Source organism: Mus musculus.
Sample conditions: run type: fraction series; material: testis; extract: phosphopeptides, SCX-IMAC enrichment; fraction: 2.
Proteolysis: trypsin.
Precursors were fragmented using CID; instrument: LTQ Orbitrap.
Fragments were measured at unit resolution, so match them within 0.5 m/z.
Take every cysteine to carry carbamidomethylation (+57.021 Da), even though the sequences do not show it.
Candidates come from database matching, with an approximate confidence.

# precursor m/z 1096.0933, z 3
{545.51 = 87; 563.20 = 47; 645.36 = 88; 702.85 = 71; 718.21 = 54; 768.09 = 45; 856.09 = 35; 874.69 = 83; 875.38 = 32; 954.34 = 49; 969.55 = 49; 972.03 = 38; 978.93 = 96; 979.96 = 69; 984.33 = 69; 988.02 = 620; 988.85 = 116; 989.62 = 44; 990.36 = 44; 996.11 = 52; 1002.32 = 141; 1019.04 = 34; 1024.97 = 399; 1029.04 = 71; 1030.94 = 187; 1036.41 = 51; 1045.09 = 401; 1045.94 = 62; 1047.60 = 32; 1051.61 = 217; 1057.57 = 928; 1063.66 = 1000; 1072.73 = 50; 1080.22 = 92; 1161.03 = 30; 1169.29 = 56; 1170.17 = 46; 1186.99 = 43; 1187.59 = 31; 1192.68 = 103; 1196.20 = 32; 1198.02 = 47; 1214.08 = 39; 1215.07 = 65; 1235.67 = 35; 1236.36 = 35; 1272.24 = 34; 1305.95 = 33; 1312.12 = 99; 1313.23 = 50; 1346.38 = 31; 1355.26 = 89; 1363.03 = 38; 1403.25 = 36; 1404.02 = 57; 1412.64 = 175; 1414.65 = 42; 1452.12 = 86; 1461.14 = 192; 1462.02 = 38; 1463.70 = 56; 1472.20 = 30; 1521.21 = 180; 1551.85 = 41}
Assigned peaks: 563.20 is y5, 545.51 is y10(2+), 645.36 is y12(2+) +AE, 874.69 is y16(2+), 988.02 is y18(2+) +PE, 1045.09 is y19(2+) +N, 1080.22 is y20(2+) +A, 1192.68 is y22(2+) +S(ph)G, 1355.26 is y25(2+) +S(ph)AS, 1412.64 is y26(2+) +D, 1461.14 is y27(2+) +P, 1312.12 is b12, 978.93 is y18-H2O(2+), 1186.99 is y23-H3PO4(2+), 1305.95 is y25-H3PO4(2+), 1452.12 is y27-H2O(2+), 718.21 is b7-H3PO4, 972.03 is b9-H3PO4, 1029.04 is b10-H3PO4, 1214.08 is b12-H3PO4, 1414.65 is b27-H3PO4(2+), 1472.20 is b28-H3PO4(2+), 1063.66 is parent-H3PO4(3+)
Matches:
- ALT(ph)PDS(ph)ASS(ph)GANPESQEDAETPAKEDSDVK, probability 0.50
- ALT(ph)PDS(ph)AS(ph)SGANPESQEDAETPAKEDSDVK, probability 0.30
- ALT(ph)PDSAS(ph)S(ph)GANPESQEDAETPAKEDSDVK, probability 0.15
Same sequence; the site is what is uncertain.
Observed mass: 3285.258 Da